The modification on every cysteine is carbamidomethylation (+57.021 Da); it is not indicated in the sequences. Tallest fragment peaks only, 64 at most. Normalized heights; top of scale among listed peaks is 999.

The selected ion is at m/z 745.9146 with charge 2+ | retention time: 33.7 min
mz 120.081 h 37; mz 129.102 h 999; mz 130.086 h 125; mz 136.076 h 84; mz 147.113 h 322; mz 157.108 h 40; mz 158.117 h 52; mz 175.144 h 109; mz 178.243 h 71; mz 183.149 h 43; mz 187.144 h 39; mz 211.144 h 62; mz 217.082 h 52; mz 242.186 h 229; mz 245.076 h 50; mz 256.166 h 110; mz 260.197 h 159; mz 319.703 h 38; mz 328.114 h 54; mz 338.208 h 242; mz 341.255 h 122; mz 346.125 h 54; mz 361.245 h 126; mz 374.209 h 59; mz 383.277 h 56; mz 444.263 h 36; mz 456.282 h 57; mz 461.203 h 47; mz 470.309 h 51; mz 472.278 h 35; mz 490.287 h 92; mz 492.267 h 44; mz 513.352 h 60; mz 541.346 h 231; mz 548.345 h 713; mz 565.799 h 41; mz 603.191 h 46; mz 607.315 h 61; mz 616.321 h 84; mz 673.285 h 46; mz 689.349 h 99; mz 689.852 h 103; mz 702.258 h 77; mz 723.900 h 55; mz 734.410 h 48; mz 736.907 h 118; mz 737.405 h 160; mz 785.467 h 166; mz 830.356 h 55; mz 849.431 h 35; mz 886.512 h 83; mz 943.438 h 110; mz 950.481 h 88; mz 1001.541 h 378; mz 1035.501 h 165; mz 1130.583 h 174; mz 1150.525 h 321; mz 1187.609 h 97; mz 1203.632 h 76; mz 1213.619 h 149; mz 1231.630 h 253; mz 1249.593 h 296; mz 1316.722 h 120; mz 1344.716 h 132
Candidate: RIISAPFTDETIK, 99%
PTMs: none
Formula: C67H111N17O21
Matched intensity: 59%
Bonds covered: 10 of 12
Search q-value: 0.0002
Observed mass: 1489.815 Da
Residues the ladder does not order: R1-I3
Peak assignments:
  129.102 y1-H2O
  1001.541 b9
  147.113 y1
  1231.630 b11
  541.346 b5
  242.186 y2-H2O
  1130.583 b10
  785.467 b7
  737.405 precursor-NH3²⁺
  260.197 y2
  1213.619 b11-H2O
  1344.716 b12
  361.245 y3
  130.086 y1-NH3
  1316.722 y12-H2O
  736.907 precursor-H2O²⁺
  490.287 y4
  950.481 y8
  616.321 b11²⁺
  886.512 b8
  1203.632 y11-H2O
  607.315 b11-H2O²⁺
  513.352 a5
  383.277 b3
  346.125 internal TDE
  328.114 internal TDE-H2O
  217.082 internal TD
  470.309 b4
  245.076 internal DE
  461.203 internal PFTD
  492.267 b9-H2O²⁺
  565.799 b10²⁺
  319.703 b6²⁺
  120.081 imm F
  472.278 y4-H2O

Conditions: Sample from Prevotella intermedia ATCC 25611 = DSM 20706. Recorded for this sample: strain: ATCC 25611. Proteins were subjected to digestion with trypsin. The peptide ions were fragmented by HCD; the mass spectrometer was Orbitrap Fusion Lumos.